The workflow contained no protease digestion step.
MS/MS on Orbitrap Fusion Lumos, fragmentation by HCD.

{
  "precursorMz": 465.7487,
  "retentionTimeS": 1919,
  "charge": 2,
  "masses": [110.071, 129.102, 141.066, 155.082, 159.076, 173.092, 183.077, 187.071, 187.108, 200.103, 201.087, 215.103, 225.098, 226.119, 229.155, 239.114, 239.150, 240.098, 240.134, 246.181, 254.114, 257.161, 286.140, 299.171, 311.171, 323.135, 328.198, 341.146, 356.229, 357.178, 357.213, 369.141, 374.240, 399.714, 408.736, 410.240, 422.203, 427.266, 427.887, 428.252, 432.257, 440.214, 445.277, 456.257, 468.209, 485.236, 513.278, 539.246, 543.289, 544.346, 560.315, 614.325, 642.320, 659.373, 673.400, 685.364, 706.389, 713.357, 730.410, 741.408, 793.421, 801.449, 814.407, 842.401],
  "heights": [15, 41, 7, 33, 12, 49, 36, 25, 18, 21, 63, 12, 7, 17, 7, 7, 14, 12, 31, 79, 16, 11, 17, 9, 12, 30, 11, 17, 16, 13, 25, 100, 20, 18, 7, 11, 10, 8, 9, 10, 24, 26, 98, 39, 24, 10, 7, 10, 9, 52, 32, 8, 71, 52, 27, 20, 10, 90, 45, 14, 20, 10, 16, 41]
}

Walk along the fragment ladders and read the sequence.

The uncharged mass of the precursor at m/z 465.7487 (2+) is 929.483 Da.

y fragments, read from the C-terminus, starting with one water and one proton (19.018):
y2 246.181: +227.163 = a gap that may be K + V (this step gives no order)
y3 374.240: +128.059 = Q
y4 445.277: +71.037 = A
y5 544.346: +99.069 = V
y6 659.373: +115.027 = D
y7 730.410: +71.037 = A
y8 801.449: +71.039 = A
From the end of the y ladder to the whole peptide (MH+): 129.04 = E

Combined: EAADVAQ[227.163]. These steps give only the mass of each gap.

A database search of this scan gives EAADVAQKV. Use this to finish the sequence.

227.163 = KV (calculated 227.163)
Whole peptide: calculated 929.482 Da, measured 929.483.

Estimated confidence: very strong, 99%
Assignments: 159.076: internal AD-CO, 173.092: a2, 183.077: b2-H2O, 187.071: internal AD, 187.108: internal DV-CO, 200.103: internal AQ, 201.087: b2, 215.103: internal DV, 229.155: y2-NH3, 246.181: y2, 254.114: b3-H2O, 257.161: internal QK, 286.140: internal ADV, 299.171: internal VAQ, 328.198: internal AQK, 356.229: y3-H2O, 357.178: internal AADV, 357.213: y3-NH3, 369.141: b4-H2O, 374.240: y3, 427.266: y4-H2O, 428.252: y4-NH3, 445.277: y4, 468.209: b5-H2O, 539.246: b6-H2O, 544.346: y5, 659.373: y6, 730.410: y7, 801.449: y8